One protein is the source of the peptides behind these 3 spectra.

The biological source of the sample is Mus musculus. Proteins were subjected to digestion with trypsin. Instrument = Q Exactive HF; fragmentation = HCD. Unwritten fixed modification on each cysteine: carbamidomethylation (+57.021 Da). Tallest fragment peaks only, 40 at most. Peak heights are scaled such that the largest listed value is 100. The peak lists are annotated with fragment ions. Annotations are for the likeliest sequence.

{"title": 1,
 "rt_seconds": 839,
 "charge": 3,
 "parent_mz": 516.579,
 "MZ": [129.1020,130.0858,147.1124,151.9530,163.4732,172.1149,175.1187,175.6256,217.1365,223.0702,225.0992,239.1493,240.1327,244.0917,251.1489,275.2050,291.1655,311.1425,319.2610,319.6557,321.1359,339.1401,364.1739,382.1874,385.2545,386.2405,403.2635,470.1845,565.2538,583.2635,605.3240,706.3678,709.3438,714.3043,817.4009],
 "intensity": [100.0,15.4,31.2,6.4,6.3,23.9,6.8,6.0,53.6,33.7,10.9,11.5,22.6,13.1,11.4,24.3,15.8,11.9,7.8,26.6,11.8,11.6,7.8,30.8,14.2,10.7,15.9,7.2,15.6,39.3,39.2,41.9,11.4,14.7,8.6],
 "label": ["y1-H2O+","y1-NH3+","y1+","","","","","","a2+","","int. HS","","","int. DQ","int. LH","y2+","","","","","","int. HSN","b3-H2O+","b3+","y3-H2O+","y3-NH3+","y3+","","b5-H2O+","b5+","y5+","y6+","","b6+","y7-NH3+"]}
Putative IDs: {"MLHSNMQTSDQKK": 0.99}

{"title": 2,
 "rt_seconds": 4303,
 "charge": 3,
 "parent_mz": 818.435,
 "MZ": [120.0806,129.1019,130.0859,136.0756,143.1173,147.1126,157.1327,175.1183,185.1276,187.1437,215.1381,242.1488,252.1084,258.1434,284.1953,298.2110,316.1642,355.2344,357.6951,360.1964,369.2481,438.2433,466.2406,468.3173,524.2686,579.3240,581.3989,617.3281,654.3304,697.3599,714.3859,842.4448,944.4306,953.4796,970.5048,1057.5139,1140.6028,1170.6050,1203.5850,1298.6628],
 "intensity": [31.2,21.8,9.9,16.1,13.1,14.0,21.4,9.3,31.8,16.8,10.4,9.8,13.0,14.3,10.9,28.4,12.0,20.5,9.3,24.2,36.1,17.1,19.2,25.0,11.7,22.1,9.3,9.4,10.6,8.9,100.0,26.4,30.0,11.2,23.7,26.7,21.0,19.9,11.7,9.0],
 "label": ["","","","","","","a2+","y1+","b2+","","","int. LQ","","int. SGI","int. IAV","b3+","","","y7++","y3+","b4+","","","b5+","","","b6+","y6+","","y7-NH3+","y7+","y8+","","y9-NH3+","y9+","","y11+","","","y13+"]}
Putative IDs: {"AIIAVLSTEEQSAGLQQPSGIGQR": 0.99}

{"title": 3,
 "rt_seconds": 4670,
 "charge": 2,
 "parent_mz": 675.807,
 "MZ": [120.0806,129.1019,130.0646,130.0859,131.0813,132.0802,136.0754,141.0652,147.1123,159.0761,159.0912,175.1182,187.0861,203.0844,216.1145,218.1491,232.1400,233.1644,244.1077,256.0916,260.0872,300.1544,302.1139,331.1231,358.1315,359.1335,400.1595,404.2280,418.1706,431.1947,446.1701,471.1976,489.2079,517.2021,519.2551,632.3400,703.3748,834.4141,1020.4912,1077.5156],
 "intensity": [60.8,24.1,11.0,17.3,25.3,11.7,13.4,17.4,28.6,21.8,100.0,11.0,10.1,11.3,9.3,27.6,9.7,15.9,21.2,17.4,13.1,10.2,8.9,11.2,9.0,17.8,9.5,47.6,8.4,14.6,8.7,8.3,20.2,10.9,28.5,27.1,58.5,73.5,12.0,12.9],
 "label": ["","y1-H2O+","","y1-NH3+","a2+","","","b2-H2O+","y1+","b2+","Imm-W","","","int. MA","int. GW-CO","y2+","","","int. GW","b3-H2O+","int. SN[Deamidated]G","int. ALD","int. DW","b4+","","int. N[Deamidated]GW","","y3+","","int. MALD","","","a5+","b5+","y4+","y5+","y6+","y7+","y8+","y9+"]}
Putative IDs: {"ASN[Deamidated]GWMALDWAK": 0.99}

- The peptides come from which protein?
  3'-5' RNA helicase YTHDC2 (Ythdc2, B2RR83).

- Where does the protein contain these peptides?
  ASNGWMALDWAK (552-563), MLHSNMQTSDQKK (675-687), AIIAVLSTEEQSAGLQQPSGIGQR (1170-1193).

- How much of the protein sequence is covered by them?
  They cover 3% of the protein, 49 of its 1445 residues.